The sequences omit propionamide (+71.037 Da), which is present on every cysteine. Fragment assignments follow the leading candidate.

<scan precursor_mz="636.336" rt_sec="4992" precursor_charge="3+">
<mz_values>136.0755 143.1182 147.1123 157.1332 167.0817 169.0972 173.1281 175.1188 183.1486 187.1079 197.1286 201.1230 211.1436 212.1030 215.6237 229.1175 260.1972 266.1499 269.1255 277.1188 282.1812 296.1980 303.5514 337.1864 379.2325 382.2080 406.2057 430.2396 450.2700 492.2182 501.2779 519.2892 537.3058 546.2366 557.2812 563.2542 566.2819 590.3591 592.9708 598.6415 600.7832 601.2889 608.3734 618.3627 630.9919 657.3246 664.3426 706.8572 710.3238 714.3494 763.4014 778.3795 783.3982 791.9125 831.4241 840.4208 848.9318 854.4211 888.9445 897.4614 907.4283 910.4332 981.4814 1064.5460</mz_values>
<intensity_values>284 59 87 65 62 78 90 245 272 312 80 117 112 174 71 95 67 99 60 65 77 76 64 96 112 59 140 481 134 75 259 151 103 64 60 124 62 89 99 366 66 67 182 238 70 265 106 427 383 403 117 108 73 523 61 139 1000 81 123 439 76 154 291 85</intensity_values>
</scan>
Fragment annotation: 175.1188 [y1 +R], 430.2396 [y4 +PAS], 215.6237 [y4^2], 501.2779 [y5 +A], 664.3426 [y6 +Y], 778.3795 [y7 +N], 600.7832 [y11^2], 657.3246 [y12^2 +I], 706.8572 [y13^2 +V], 763.4014 [y14^2 +L], 791.9125 [y15^2 +G], 848.9318 [y16^2 +N], 897.4614 [y17^2 +P], 598.6415 [y17^3], 211.1436 [b2 +LP], 382.2080 [b4 +NG], 783.3982 [y15-NH3^2], 840.4208 [y16-NH3^2], 888.9445 [y17-NH3^2], 183.1486 [a2], 169.0972 [AP internal], 173.1281 [SL-CO internal], 201.1230 [SL internal], 212.1030 [PN internal], 269.1255 [PNG internal], 136.0755 [Imm-Y], 601.2889 [y11^2+i]
Shortlist:
1. LPNGLVIASLENYAPASR with a sodium ion in place of a proton (+21.982 Da) (unlocalised) | strong
Neutral mass: 1905.986 Da

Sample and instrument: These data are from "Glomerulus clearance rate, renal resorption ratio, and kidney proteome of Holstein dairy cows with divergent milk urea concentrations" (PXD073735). The sample comes from Bos taurus. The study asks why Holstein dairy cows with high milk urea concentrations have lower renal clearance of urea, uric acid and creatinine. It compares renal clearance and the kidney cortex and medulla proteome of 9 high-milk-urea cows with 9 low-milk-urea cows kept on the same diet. Recorded for this sample: strain: German Holstein; material: kidney cortex and medulla; medium: total mixed ration, 15% crude protein. The proteins were cleaved with trypsin. MS/MS acquired on Q Exactive HF.